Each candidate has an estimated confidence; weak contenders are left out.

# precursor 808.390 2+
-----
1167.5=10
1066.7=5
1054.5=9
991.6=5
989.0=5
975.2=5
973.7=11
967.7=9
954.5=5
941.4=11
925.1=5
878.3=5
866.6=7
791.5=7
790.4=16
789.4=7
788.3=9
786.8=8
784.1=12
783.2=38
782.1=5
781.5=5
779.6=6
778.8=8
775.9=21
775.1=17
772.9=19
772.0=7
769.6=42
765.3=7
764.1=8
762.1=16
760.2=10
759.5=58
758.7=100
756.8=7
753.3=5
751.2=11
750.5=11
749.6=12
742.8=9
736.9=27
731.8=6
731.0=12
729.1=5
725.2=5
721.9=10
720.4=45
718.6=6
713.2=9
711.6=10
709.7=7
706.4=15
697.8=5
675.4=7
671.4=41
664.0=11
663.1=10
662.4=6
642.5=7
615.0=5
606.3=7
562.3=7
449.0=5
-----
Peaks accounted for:
mz,ion
449.0,b4+
562.3,b5+
615.0,b11-H3PO4++
662.4,y12++
664.0,b11++
671.4,b12-H3PO4++
675.4,b6+
720.4,b12++
721.9,b13-H3PO4++
941.4,y8+
1054.5,y9+
1167.5,y10+
Match: YEGVILNKS(+79.97)QNITG
Conf.: confident, 99%
Mods: phosphorylation on S9
Molecular formula: C67H111N18O26P
Monoisotopic mass: 1614.7655 Da
Intensity explained: 20%
Bonds covered: 6 of 13
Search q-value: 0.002

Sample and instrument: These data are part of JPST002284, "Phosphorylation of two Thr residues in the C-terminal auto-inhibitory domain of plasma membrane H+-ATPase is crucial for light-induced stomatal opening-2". Sample species: Arabidopsis thaliana. Phosphoproteome analysis of Arabidopsis guard cell protoplasts from wild type and phot1-5 phot2-1 mutant, kept under red light with or without a blue light pulse. The aim is to find which H+-ATPase sites are phosphorylated in response to blue light in a phototropin-dependent way. The sample: material: guard cell protoplasts; extract: phosphopeptide enrichment (HAMMOC titania). Digestion: trypsin. The instrument in this experiment was LTQ Orbitrap. Fragment m/z values are accurate only to about 0.5.